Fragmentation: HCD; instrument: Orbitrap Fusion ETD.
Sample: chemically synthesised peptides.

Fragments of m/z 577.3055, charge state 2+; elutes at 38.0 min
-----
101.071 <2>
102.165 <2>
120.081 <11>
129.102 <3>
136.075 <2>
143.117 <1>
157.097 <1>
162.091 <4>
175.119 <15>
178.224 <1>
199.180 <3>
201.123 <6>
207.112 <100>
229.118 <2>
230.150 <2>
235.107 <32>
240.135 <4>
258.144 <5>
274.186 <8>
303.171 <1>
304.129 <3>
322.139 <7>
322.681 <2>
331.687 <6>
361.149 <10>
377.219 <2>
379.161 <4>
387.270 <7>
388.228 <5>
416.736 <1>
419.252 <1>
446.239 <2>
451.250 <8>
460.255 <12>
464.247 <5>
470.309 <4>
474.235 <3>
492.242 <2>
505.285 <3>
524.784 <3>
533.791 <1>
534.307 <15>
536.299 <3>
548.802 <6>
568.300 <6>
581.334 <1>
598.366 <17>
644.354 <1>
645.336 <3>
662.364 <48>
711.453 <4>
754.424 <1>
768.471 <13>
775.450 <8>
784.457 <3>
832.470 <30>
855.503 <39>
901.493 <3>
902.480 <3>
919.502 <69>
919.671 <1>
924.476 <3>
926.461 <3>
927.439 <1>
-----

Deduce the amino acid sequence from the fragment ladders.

The precursor appears at m/z 577.3055 with charge 2+; its neutral mass is 1152.596 Da.

In the y series, reading runs from the C-terminus and begins at water plus a proton (19.018):
y1 175.119: +156.101 = R
y2 274.186: +99.067 = V
y3 387.270: +113.084 = L/I
y4 534.307: +147.037 = M(+15.99)
y5 662.364: +128.057 = Q
y6 775.450: +113.086 = L/I
y7 832.470: +57.020 = G
y8 919.502: +87.032 = S
Difference between MH+ and the last y ion: 234.10 = maybe A + Y, or F + S, or H + P; order not shown

b series, read from the N-terminus, beginning at a proton (1.007):
b2 235.107: +234.100 = maybe A + Y, or F + S, or H + P; order not shown
b3 322.139: +87.032 = S
b4 379.161: +57.022 = G
b5 492.242: +113.081 = L/I

These singly charged ions give only part of the sequence: (234.100 Da)SGLQM(ox)LVR. Any L could be I.

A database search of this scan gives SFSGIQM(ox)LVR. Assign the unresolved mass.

234.100 Da is SF, whose residues add up to 234.100.
Its calculated mass is 1152.596 Da, and the precursor gives 1152.596.

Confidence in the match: 0.99
Marked peaks: y1 = 175.119 | y2 = 274.186 | y3 = 387.270 | y4 = 534.307 | y5 = 662.364 | y5^2 = 331.687 | y6 = 775.450 | y6^2 = 388.228 | y7 = 832.470 | y7^2 = 416.736 | y8 = 919.502 | y8^2 = 460.255 | y9^2 = 533.791 | b2 = 235.107 | b3 = 322.139 | b4 = 379.161 | b5 = 492.242 | y4-CH4SO = 470.309 | y5-CH4SO = 598.366 | y5-NH3 = 645.336 | y6-CH4SO = 711.453 | y7-CH4SO = 768.471 | y8-CH4SO = 855.503 | y8-H2O = 901.493 | y8-NH3 = 902.480 | y8-H2O^2 = 451.250 | y9-H2O^2 = 524.784 | b3-H2O = 304.129 | b4-H2O = 361.149 | b5-H2O = 474.235 | a2 = 207.112 | a5 = 464.247 | p-H2O^2 = 568.300 | internal-SGI-H2O = 240.135 | internal-SGI = 258.144 | imm. Q = 101.071 | imm. F = 120.081